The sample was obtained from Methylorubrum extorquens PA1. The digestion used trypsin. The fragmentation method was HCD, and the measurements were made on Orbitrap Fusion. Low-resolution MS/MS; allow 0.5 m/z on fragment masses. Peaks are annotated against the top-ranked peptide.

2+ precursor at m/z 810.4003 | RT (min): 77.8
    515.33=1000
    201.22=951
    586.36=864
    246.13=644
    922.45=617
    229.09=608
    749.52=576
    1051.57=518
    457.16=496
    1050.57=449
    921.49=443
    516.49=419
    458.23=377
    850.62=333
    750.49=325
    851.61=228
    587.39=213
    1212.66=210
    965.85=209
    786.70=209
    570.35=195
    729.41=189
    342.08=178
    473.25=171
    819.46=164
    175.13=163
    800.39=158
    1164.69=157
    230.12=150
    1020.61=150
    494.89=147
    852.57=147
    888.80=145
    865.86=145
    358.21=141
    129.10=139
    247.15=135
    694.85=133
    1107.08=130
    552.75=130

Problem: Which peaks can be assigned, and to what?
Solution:
y1 +R 175.13
y2 +A 246.13
y5 +GPD 515.33
y6 +A 586.36
y7 +Y 749.52
y8 +T 850.62
y9 +A 921.49
y10 +E 1050.57
b2 +DI 229.09
b3 +I 342.08
b4 +D 457.16
b5 +L 570.35
a2 201.22
y5 isotope 516.49
y6 isotope 587.39
y7 isotope 750.49
y8 isotope 851.61

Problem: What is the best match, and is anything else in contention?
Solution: DIIDLEATYAGPDAR (99%)

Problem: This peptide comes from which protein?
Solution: RNA polymerase sigma factor RpoD (rpoD, A0A2N9AYB8), residues 197 to 211.

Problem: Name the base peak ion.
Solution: Ion y5 is the peak at m/z 515.33: the last 5 residues (GPDAR), charge 1+.

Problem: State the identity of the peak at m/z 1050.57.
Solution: Ion: y10. m/z: 1050.57. Corresponds to the last 10 residues (EATYAGPDAR), charge 1+.